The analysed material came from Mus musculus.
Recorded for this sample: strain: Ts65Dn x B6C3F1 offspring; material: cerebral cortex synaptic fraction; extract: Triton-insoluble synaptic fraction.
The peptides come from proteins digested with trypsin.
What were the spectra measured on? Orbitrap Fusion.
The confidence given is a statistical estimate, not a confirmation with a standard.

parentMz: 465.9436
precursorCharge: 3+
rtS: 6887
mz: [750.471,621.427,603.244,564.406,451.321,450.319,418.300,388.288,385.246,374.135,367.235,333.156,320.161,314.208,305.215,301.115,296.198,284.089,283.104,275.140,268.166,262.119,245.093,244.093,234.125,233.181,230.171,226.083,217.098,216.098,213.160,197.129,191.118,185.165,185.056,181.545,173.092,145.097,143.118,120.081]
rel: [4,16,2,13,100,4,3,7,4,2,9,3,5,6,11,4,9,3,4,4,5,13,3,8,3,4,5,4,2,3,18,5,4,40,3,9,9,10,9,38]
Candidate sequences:
#1 VITAFNEGLK[+304.2071]	99%
Molecular formula: C58[13C]7H107N13[15N]2O18
Theoretical neutral mass: 1394.8094 Da
Mass error: -0.3 ppm
Explained intensity: 82%
Backbone bonds with an ion: 7 of 9
Order taken from the database: V1-I2, F5-N6
Annotation: 120.081: F immonium | 145.097: internal TA-CO | 173.092: internal TA | 185.165: a2 | 213.160: b2 | 216.098: internal NE-CO | 226.083: internal NE-H2O | 234.125: internal FN-CO | 244.093: internal NE | 262.119: internal FN | 283.104: internal NEG-H2O | 296.198: b3-H2O | 301.115: internal NEG | 305.215: intact tag | 314.208: b3 | 320.161: internal TAF | 333.156: internal AFN | 367.235: b4-H2O | 385.246: b4 | 451.321: y1 | 564.406: y2 | 621.427: y3 | 750.471: y4